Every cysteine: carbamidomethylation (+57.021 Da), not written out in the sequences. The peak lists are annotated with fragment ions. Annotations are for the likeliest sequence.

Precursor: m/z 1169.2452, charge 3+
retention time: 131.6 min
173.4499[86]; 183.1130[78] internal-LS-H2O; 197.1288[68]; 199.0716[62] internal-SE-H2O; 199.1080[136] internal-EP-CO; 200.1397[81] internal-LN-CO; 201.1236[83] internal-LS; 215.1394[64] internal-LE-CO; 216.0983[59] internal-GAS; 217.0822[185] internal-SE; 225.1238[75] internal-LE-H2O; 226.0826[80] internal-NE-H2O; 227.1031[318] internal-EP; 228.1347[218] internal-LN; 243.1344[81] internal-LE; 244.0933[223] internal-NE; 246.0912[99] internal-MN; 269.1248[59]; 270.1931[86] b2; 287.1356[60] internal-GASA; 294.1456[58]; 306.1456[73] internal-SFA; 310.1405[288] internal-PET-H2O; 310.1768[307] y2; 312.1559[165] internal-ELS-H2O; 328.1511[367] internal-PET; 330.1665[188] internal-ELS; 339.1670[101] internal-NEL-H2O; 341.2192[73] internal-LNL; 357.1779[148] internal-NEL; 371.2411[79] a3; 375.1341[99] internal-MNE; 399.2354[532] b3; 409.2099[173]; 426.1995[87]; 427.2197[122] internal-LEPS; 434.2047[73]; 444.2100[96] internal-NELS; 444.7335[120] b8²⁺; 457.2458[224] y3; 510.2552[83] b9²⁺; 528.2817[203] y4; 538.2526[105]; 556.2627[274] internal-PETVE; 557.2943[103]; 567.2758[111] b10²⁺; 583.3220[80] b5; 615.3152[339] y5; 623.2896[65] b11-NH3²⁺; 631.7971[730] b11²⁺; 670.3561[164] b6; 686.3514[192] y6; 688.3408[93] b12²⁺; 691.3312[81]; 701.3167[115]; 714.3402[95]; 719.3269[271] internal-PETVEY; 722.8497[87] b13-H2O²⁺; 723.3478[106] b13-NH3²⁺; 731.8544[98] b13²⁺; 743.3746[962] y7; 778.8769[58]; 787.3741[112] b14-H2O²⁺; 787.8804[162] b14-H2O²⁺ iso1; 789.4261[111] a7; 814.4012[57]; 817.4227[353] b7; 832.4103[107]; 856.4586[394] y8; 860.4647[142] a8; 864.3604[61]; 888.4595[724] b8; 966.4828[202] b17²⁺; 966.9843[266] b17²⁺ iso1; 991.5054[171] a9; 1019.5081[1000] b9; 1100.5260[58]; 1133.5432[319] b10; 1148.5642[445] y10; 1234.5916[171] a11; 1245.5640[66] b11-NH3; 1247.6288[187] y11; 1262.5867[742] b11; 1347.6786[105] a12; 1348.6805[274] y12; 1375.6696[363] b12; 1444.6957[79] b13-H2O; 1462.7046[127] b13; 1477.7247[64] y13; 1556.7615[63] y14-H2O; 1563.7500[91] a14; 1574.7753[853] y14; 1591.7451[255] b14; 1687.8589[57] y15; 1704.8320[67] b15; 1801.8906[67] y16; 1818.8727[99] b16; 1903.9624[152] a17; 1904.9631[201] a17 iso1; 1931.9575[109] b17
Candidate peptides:
#1 RLEPSSFAMNELSELNLPETVEYIGASAFYK - high, 98%
Mods: none | Formula: C158H241N37O51S | Error: +0.4 ppm | Backbone bonds with an ion: 26 of 30 | Protein's organism: Fusobacterium nucleatum | Neutral mass: 3504.714 Da | Order not shown by the fragments: R1-L2, P4-S5, E22-Y23, Y30-K31

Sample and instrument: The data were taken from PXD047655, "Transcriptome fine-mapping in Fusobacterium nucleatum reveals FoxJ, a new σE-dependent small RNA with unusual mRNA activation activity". The origin of the sample is Fusobacterium nucleatum subsp. nucleatum ATCC 23726. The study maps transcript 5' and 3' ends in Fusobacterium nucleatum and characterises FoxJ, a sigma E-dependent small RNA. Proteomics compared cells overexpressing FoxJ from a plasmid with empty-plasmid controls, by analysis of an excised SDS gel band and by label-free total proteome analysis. Sample details: strain: ATCC 23726; material: cells; genome: NZ_CP028109.1. Proteins were cut into peptides with trypsin. Measured on Orbitrap Fusion (HCD).